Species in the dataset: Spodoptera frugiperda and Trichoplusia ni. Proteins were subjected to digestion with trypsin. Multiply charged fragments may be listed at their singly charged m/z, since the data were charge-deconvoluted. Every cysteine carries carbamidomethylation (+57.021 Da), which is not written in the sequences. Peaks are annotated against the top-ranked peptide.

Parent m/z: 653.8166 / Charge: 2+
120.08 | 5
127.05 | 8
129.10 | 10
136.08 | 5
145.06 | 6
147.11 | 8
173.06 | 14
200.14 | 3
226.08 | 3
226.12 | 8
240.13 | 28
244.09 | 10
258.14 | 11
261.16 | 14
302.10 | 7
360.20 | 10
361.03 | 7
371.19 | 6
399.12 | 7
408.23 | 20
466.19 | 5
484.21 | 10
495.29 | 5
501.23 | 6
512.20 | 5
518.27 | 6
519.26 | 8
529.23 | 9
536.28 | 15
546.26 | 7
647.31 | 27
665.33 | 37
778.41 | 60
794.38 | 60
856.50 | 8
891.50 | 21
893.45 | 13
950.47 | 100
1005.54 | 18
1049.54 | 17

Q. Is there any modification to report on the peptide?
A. Modifications to report: none.

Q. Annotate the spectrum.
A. 778.41 (y6), 665.33 (y5), 647.31 (y5-H2O), 891.50 (y7), 408.23 (y3), 1005.54 (y8), 536.28 (y4), 173.06 (b2), 261.16 (y2), 244.09 (internal EN), 129.10 (y1-H2O), 529.23 (b5), 147.11 (y1), 519.26 (y4-NH3), 302.10 (b3), 399.12 (b4-NH3), 145.06 (a2), 371.19 (internal LEQ), 501.23 (a5), 512.20 (b5-NH3), 120.08 (Imm-F), 226.08 (internal EN-H2O)

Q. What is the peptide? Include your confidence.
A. GDENLLEQFNK [0.99]

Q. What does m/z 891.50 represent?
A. The peak at m/z 891.50 is the ion y7, which here means the last 7 residues (LLEQFNK), charge 1+.

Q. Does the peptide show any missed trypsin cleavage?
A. No.